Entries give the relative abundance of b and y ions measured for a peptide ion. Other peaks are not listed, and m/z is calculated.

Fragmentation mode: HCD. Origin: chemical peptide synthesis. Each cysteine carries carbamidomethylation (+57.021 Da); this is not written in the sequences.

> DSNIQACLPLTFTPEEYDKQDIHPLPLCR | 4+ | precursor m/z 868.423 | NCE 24
175.119 [1] y1 / 203.066 [5] b2 / 317.109 [66] b3 / 430.193 [50] b4 / 446.745 [2] y7²⁺ / 503.287 [11] y8²⁺ / 545.286 [5] y4 / 558.252 [12] b5
629.289 [17] b6 / 670.663 [10] y16³⁺ / 688.877 [5] y11²⁺ / 704.346 [7] y17³⁺ / 746.390 [3] y12²⁺ / 753.369 [4] y18³⁺ / 755.423 [27] y6 / 787.051 [5] y19³⁺
827.922 [3] y13²⁺ / 857.097 [100] y21³⁺ / 892.482 [5] y7 / 894.791 [23] y22³⁺ / 902.404 [10] b8 / 948.135 [27] y23³⁺ / 971.814 [39] y24³⁺ / 1005.491 [35] y16²⁺
1008.487 [12] b26³⁺ / 1014.500 [23] y25³⁺ / 1056.015 [15] y17²⁺ / 1129.549 [9] y18²⁺ / 1180.073 [12] y19²⁺ / 1285.141 [34] y21²⁺

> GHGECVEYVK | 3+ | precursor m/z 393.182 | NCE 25
147.113 [36] y1 / 195.088 [12] b2 / 205.126 [1] y3²⁺ / 246.181 [24] y2 / 252.109 [4] b3 / 271.095 [16] b5²⁺ / 319.181 [2] y5²⁺ / 320.629 [3] b6²⁺
381.152 [20] b4 / 385.150 [1] b7²⁺ / 409.245 [43] y3 / 538.287 [100] y4 / 541.182 [83] b5 / 637.356 [16] y5 / 640.251 [18] b6 / 769.293 [6] b7
797.386 [1] y6 / 932.357 [2] b8

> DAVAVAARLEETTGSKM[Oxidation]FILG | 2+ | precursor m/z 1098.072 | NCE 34
187.071 [35] b2 / 286.140 [100] b3 / 357.177 [91] b4 / 456.245 [28] b5 / 736.373 [10] b15²⁺ / 754.421 [20] b8 / 867.505 [26] b9 / 873.938 [56] b17²⁺
947.472 [58] b18²⁺ / 996.547 [49] b10 / 1004.014 [14] b19²⁺ / 1125.590 [55] b11 / 1226.638 [28] b12 / 1327.685 [19] b13 / 1384.707 [24] b14 / 1471.739 [15] b15

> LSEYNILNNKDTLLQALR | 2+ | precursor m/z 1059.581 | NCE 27
175.119 [35] y1 / 201.123 [4] b2 / 288.203 [15] y2 / 330.166 [17] b3 / 359.240 [35] y3 / 487.299 [39] y4 / 493.229 [10] b4 / 600.383 [37] y5
607.272 [47] b5 / 643.365 [3] y11²⁺ / 699.907 [11] y12²⁺ / 713.467 [15] y6 / 720.356 [56] b6 / 756.449 [18] y13²⁺ / 813.470 [38] y14²⁺ / 814.515 [51] y7
833.440 [16] b7 / 895.002 [59] y15²⁺ / 929.541 [55] y8 / 947.483 [9] b8 / 959.523 [26] y16²⁺ / 1003.039 [24] y17²⁺ / 1057.636 [34] y9 / 1171.679 [48] y10
1189.621 [5] b10 / 1285.722 [99] y11 / 1304.648 [15] b11 / 1398.806 [100] y12 / 1405.696 [5] b12 / 1511.890 [19] y13 / 1518.780 [5] b13 / 1625.933 [12] y14
1631.864 [8] b14 / 1759.922 [4] b15 / 1944.044 [4] b17

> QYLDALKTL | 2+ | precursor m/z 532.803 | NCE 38
132.102 [62] y1 / 233.150 [92] y2 / 292.129 [33] b2 / 361.245 [100] y3 / 405.213 [15] b3 / 467.256 [15] b8²⁺ / 474.329 [15] y4 / 545.366 [17] y5
591.277 [6] b5 / 660.393 [41] y6 / 704.361 [5] b6 / 773.477 [15] y7

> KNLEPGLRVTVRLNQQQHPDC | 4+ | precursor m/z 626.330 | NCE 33
179.048 [38] y1 / 243.140 [4] b4²⁺ / 243.145 [4] b2 / 294.075 [30] y2 / 356.229 [2] b3 / 391.128 [100] y3 / 454.769 [1] b8²⁺ / 455.277 [1] b12³⁺
485.272 [4] b4 / 528.187 [4] y4 / 573.672 [1] b15³⁺ / 582.325 [7] b5 / 616.359 [4] b16³⁺ / 639.346 [1] b6 / 656.246 [1] y5 / 659.045 [11] b17³⁺
673.350 [25] y17³⁺ / 682.412 [2] b12²⁺ / 704.731 [9] b18³⁺ / 716.364 [6] y18³⁺ / 754.059 [18] y19³⁺ / 775.424 [1] b20³⁺ / 792.073 [35] y20³⁺ / 797.891 [1] y13²⁺
860.005 [2] b15²⁺ / 924.034 [9] b16²⁺ / 988.063 [11] b17²⁺ / 1009.521 [3] y17²⁺

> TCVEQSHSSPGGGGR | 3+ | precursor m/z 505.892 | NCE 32
175.119 [5] y1 / 250.632 [19] y6²⁺ / 262.086 [42] b2 / 361.154 [6] b3 / 403.205 [7] y5 / 406.194 [7] y9²⁺ / 449.710 [15] y10²⁺ / 500.258 [68] y6
513.739 [9] y11²⁺ / 578.260 [40] y12²⁺ / 587.290 [27] y7 / 627.795 [95] y13²⁺ / 674.322 [100] y8 / 707.810 [18] y14²⁺ / 811.381 [10] y9 / 898.413 [16] y10

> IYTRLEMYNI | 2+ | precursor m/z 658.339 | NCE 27
132.102 [17] y1 / 246.145 [41] y2 / 277.155 [21] b2 / 409.208 [7] y3 / 454.239 [5] b7²⁺ / 520.266 [29] y8²⁺ / 534.303 [8] b4 / 535.771 [10] b8²⁺
540.249 [3] y4 / 592.792 [9] b9²⁺ / 647.388 [7] b5 / 776.430 [38] b6 / 907.471 [62] b7 / 938.476 [3] y7 / 1039.524 [44] y8 / 1070.534 [100] b8
1184.577 [43] b9 / 1202.587 [14] y9

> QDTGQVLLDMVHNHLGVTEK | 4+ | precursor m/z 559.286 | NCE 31
147.113 [16] y1 / 244.093 [6] b2 / 276.155 [8] y2 / 377.203 [16] y3 / 402.162 [12] b4 / 422.220 [3] y11³⁺ / 449.243 [2] y8²⁺ / 476.271 [3] y4
498.257 [7] y13³⁺ / 517.773 [28] y9²⁺ / 530.221 [31] b5 / 533.293 [22] y5 / 535.952 [9] y14³⁺ / 567.307 [14] y10²⁺ / 629.289 [35] b6 / 632.827 [24] y11²⁺
646.377 [9] y6 / 690.340 [80] y12²⁺ / 742.373 [9] b7 / 746.882 [100] y13²⁺ / 783.436 [9] y7 / 803.424 [39] y14²⁺ / 852.959 [12] y15²⁺ / 897.479 [13] y8
945.499 [2] y17²⁺ / 1034.538 [14] y9 / 1133.606 [3] y10

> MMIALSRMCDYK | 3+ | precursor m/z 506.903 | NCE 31
147.113 [25] y1 / 263.088 [32] b2 / 310.176 [82] y2 / 376.172 [4] b3 / 425.203 [3] y3 / 447.209 [1] b4 / 480.207 [4] y7²⁺ / 536.749 [15] y8²⁺
572.268 [53] y9²⁺ / 585.234 [2] y4 / 628.810 [100] y10²⁺ / 694.330 [50] y11²⁺ / 716.274 [2] y5 / 803.427 [1] b7 / 872.375 [1] y6 / 959.407 [8] y7
1072.491 [10] y8 / 1143.529 [15] y9 / 1256.613 [1] y10

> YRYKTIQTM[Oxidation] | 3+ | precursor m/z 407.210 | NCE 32
166.053 [100] y1 / 267.101 [19] y2 / 306.169 [4] b4²⁺ / 320.172 [59] b2 / 356.692 [29] b5²⁺ / 413.235 [16] b6²⁺ / 483.235 [25] b3 / 611.330 [72] b4
712.378 [15] b5 / 825.462 [6] b6

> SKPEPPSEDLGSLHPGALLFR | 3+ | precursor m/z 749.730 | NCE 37
157.097 [2] b3²⁺ / 175.119 [11] y1 / 216.134 [11] b2 / 313.187 [1] b3 / 322.187 [4] y2 / 387.237 [15] y7²⁺ / 435.271 [4] y3 / 442.230 [2] b4
455.767 [4] y8²⁺ / 512.309 [1] y9²⁺ / 539.282 [1] b5 / 548.355 [4] y4 / 555.825 [1] y10²⁺ / 584.335 [3] y11²⁺ / 619.393 [4] y5 / 636.335 [1] b6
640.877 [5] y12²⁺ / 676.414 [13] y6 / 698.391 [2] y13²⁺ / 762.912 [2] y14²⁺ / 773.467 [100] y7 / 806.428 [7] y15²⁺ / 850.418 [2] b17²⁺ / 852.410 [1] b8
854.954 [18] y16²⁺ / 903.481 [40] y17²⁺ / 910.526 [16] y8 / 967.437 [1] b9 / 1016.529 [1] y19²⁺ / 1023.610 [4] y9 / 1110.642 [4] y10 / 1167.663 [10] y11
1224.574 [1] b12 / 1280.747 [5] y12 / 1337.658 [1] b13 / 1395.774 [3] y13 / 1524.817 [1] y14 / 1611.849 [2] y15 / 1708.902 [2] y16 / 1805.954 [1] y17

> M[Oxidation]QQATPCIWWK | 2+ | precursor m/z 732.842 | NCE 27
147.113 [8] y1 / 276.101 [51] b2 / 333.192 [25] y2 / 404.160 [34] b3 / 445.223 [7] y6²⁺ / 475.197 [19] b4 / 495.747 [1] y7²⁺ / 519.271 [32] y3
576.245 [16] b5 / 595.295 [1] y9²⁺ / 632.355 [7] y4 / 792.386 [4] y5 / 833.328 [1] b7 / 889.439 [100] y6 / 946.412 [7] b8 / 990.487 [44] y7
1061.524 [56] y8 / 1132.491 [4] b9 / 1189.582 [36] y9 / 1317.641 [3] y10 / 1318.571 [2] b10